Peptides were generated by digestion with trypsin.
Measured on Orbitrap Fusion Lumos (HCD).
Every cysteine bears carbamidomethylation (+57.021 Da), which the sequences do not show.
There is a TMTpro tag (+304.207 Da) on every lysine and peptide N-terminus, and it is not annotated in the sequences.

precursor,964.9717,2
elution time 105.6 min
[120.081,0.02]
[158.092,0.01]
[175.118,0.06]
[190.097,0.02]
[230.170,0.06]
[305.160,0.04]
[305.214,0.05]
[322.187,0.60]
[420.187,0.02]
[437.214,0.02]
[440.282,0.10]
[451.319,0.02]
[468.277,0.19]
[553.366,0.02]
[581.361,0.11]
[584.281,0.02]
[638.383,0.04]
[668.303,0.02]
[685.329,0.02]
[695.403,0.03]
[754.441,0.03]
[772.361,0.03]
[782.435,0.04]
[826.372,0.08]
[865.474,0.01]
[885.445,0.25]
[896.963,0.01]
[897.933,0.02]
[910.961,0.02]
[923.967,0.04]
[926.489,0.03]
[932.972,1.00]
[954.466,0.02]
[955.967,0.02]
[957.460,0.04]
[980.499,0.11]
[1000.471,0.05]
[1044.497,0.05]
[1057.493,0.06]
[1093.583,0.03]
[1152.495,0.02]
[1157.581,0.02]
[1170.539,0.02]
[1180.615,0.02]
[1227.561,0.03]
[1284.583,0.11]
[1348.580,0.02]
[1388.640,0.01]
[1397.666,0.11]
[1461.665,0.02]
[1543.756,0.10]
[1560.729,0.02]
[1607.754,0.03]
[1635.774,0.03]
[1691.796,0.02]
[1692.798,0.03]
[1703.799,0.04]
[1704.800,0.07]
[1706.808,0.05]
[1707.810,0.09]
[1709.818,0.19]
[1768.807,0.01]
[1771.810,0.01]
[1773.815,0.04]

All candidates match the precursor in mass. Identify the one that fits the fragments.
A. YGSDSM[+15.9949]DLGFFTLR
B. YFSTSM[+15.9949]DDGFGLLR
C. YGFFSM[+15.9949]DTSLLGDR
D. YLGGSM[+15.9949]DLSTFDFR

D; YLGGSM[+15.9949]DLSTFDFR. Matched b and y ions: 3 for A, 4 for B, 3 for C and 18 for D.

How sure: 0.99
Annotated peaks: 932.972 -> prec-CH4SO++ | 322.187 -> y2 | 885.445 -> y7 | 468.277 -> b1 | 980.499 -> b7-CH4SO | 1284.583 -> y12-CH4SO | 581.361 -> b2 | 1397.666 -> y13-CH4SO | 440.282 -> a1 | 1543.756 -> b12-CH4SO | 175.118 -> y1 | 305.214 -> cleaved tag | 1044.497 -> b7 | 1000.471 -> y8 | 305.160 -> y2-NH3 | 638.383 -> b3 | 782.435 -> b5 | 772.361 -> y6 | 695.403 -> b4 | 1607.754 -> b12 | 1093.583 -> b8-CH4SO | 754.441 -> a5 | 1227.561 -> y11-CH4SO | 584.281 -> y4 | 120.081 -> imm F | 1180.615 -> b9-CH4SO | 685.329 -> y5 | 1348.580 -> y12 | 1170.539 -> y10-CH4SO | 955.967 -> prec-H2O++ | 553.366 -> a2 | 437.214 -> y3 | 420.187 -> y3-NH3 | 668.303 -> y5-NH3 | 1461.665 -> y13 | 1157.581 -> b8 | 158.092 -> y1-NH3 | 865.474 -> b6-CH4SO